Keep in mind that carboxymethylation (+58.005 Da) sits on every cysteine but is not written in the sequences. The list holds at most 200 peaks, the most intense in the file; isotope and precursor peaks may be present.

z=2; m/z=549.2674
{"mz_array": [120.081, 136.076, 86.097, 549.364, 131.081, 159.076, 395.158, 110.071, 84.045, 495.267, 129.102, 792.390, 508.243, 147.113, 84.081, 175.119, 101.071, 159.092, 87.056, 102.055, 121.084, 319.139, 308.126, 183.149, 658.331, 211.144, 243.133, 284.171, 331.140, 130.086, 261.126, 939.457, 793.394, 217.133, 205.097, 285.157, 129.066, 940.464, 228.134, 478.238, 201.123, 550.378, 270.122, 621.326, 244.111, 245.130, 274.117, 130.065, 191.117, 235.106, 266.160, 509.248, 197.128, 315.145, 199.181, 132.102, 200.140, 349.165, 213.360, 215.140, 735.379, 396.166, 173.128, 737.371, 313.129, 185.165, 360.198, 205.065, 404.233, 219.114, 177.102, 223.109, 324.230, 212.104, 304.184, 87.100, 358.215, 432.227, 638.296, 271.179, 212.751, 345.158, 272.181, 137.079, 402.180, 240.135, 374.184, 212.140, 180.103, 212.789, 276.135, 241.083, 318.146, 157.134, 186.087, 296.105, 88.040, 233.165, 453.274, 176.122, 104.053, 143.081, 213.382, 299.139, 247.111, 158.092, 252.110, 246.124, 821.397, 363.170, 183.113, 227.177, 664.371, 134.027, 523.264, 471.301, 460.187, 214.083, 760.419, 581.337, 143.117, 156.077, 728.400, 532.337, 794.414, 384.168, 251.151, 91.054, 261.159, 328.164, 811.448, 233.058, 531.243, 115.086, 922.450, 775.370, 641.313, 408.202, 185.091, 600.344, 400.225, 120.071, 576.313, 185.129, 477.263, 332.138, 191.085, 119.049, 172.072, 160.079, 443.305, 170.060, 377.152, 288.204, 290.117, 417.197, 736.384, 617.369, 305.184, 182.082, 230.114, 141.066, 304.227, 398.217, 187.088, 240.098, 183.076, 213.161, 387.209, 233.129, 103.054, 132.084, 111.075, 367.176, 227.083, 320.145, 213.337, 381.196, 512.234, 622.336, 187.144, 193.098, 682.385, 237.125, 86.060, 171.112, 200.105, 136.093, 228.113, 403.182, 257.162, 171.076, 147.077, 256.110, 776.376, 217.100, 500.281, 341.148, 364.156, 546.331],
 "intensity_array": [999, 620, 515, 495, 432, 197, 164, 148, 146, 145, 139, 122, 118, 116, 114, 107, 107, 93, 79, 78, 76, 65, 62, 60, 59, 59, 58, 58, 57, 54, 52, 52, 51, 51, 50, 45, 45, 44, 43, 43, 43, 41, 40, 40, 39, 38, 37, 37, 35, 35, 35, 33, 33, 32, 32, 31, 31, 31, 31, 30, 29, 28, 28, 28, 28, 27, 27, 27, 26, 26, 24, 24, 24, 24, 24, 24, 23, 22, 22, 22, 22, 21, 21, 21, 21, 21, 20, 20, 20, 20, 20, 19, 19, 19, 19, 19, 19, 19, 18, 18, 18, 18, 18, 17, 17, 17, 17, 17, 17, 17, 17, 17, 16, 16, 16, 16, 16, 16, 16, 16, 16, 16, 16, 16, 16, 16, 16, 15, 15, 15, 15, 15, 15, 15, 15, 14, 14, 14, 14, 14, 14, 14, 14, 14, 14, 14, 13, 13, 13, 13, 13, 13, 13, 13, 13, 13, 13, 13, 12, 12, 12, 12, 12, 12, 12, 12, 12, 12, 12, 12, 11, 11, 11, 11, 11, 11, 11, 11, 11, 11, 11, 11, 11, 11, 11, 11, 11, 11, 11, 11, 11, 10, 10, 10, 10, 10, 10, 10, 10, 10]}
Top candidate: SAFGNILSCK
How sure: 0.99
Next best: -
Modifications: only the fixed ones
Calculated mass: 1096.5223 Da
Precursor mass error: -1.9 ppm
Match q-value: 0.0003
Neutral mass: 1096.520 Da
Residues the ladder does not order: S1-A2, G4-N5
Assignments:
84.081,imm. K-NH3
86.097,imm. L/I
87.056,imm. N
87.100,imm. L/I+i
120.081,imm. F
121.084,imm. F+i
129.102,y1-H2O
130.086,y1-NH3
131.081,a2
132.084,a2+i
141.066,b2-H2O
147.113,y1
159.076,b2
160.079,b2+i
172.072,internal GN
173.128,internal LS-CO
177.102,internal FG-CO
183.113,internal LS-H2O
191.117,internal AF-CO
199.181,internal IL-CO
200.140,internal NI-CO
201.123,internal LS
205.097,internal FG
219.114,internal AF
227.177,internal IL
228.134,internal NI
276.135,internal AFG
285.157,internal GNI
290.117,y2-H2O
308.126,y2
319.139,internal FGN
320.145,internal FGN+i
345.158,b4-H2O
377.152,y3-H2O
395.158,y3
432.227,internal FGNI
460.187,b5-NH3
508.243,y4
509.248,y4+i
621.326,y5
775.370,y7-NH3
776.376,y7-NH3+i
792.390,y7
793.394,y7+i
939.457,y8
940.464,y8+i

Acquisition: Species in the dataset: Callithrix jacchus and Mus musculus. The study tracks how the protein composition of the postsynaptic density changes during brain development in mice (2 to 12 weeks) and common marmosets (0 to 24 months) using label-free proteomics of purified postsynaptic density fractions. This dataset holds a single marmoset brain run, so it supports no within-dataset comparison. Postsynaptic density purified by differential and sucrose gradient centrifugation; reduction, carboxymethylation, desalting, trypsin digestion; nano-LC C18 250 min gradient on Q Exactive HF-X, positive mode, top-10 data-dependent acquisition, label-free quantification. Sample conditions: health: normal; time: adult; extract: postsynaptic density fraction. The protease used was trypsin. Mass spectrometer Q Exactive HF-X, fragmentation HCD.